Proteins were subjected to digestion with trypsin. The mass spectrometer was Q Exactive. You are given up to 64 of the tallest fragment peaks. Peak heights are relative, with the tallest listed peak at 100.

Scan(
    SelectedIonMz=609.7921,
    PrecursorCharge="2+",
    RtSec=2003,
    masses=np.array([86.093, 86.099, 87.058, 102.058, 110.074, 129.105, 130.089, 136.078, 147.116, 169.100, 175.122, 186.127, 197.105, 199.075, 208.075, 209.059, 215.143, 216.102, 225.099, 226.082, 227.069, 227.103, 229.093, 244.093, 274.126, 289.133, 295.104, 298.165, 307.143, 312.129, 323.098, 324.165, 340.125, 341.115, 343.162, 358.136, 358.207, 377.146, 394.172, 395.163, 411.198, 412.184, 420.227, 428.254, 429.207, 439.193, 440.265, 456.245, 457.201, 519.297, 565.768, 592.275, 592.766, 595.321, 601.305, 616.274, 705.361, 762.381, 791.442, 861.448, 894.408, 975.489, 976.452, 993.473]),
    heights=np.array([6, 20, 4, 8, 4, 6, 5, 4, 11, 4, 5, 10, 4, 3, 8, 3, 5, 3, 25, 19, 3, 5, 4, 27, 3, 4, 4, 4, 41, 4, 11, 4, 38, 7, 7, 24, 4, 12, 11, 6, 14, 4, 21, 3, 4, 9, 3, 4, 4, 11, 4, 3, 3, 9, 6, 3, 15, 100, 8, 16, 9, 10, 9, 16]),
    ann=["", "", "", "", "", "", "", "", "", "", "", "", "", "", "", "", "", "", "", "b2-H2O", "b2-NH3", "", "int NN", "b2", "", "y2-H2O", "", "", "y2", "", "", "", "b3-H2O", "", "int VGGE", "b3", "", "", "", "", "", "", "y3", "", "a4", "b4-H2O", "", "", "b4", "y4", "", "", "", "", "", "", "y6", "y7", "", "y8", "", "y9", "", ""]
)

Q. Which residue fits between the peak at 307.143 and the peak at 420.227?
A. The gap is 113.084, which matches leucine or isoleucine (L/I), residue mass 113.084.

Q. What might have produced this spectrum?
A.
#1 ENNVGGEVLC[+57.0215]K	confident, 99%

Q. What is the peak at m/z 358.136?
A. At m/z 358.136 the ion is b3, which denotes the first 3 residues (ENN), charge 1+.

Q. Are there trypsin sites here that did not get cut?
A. There are none.